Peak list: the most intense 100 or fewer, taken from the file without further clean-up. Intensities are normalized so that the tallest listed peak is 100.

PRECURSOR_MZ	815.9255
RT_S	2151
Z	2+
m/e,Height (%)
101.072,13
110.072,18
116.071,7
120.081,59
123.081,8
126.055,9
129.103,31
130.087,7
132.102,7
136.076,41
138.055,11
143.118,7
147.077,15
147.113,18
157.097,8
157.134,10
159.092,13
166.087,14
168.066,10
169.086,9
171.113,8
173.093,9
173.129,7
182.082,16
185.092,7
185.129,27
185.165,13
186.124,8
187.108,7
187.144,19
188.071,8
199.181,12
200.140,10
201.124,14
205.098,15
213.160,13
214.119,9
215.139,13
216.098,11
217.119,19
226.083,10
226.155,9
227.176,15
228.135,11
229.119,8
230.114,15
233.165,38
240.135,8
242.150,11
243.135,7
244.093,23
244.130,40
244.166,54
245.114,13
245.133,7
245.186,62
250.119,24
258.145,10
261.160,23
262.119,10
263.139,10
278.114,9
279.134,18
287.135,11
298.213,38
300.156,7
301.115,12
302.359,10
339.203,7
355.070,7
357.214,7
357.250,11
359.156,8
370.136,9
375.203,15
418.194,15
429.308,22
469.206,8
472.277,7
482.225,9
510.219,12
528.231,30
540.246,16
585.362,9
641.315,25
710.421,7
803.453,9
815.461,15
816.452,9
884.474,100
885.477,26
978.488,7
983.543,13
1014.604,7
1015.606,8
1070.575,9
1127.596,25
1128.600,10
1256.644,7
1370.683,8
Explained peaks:
147.113 y1 +K
244.166 y2 +P
357.250 y3 +I
472.277 y4 +D
585.362 y5 +L
884.474 y8 +PSD
983.543 y9 +V
1070.575 y10 +S
1127.596 y11 +G
1256.644 y12 +Q[Deamidated]
1370.683 y13 +N
261.160 b2 +LF
375.203 b3 +N
129.103 y1-H2O
130.087 y1-NH3
226.155 y2-H2O
233.165 a2
244.130 internal GSV
301.115 internal NQ[Deamidated]G
528.231 internal PSDLD
641.315 internal PSDLDI
120.081 F immonium
245.133 internal GSV isotope
885.477 y8 isotope
1128.600 y11 isotope
ID: LFNQ[Deamidated]GSVPSDLDIPK (confident, 98%)
Mods: deamidation on Q4
Formula: C73H115N17O25
Monoisotopic mass: 1629.8250 Da
Intensity explained: 38%
Backbone bonds with an ion: 11 of 14
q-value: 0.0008
Protein's organism: Legionella pneumophila
Measured neutral mass: 1629.836 Da
Residues the ladder does not order: L1-F2, P8-D10

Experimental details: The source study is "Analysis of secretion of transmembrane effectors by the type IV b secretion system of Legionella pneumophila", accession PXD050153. Taxon: Legionella pneumophila. enzyme=trypsin. How were the spectra acquired? On Q Exactive, using HCD.